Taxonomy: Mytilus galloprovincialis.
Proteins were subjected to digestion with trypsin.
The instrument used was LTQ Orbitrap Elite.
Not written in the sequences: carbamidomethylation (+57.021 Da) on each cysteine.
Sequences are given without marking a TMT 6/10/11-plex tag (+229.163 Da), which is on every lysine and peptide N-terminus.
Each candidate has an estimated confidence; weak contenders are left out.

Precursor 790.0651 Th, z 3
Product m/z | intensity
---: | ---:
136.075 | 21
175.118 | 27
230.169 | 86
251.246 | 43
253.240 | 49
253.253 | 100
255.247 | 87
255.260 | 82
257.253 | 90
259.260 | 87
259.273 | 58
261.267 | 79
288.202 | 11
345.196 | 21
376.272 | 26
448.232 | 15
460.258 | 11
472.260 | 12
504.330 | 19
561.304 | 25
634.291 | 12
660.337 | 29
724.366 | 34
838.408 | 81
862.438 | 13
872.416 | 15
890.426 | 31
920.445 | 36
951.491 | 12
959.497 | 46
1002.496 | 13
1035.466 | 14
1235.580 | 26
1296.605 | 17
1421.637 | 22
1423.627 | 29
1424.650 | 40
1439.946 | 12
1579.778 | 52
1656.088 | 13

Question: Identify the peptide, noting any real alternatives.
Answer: ETTYNIETDIPNEDQK
Estimated confidence: almost certain
Could also be: nothing close

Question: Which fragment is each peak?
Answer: 230.169 intact tag, 838.408 b5, 959.497 y6, 724.366 b4, 376.272 y1, 561.304 b3, 136.075 Y immonium, 504.330 y2, 1296.605 b9, 862.438 y5, 951.491 b6, 460.258 b2

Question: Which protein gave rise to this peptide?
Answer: Vitellogenin (MGAL_10B083961, A0A8B6F3S5), residues 191 to 206 (not unique: other genes encoding it, 1).

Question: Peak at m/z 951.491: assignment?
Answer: Ion: b6. m/z: 951.491. Corresponds to the first 6 residues (ETTYNI), charge 1+.

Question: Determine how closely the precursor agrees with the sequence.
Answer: m/z calculated: 790.0689. Resulting error: -4.8 ppm.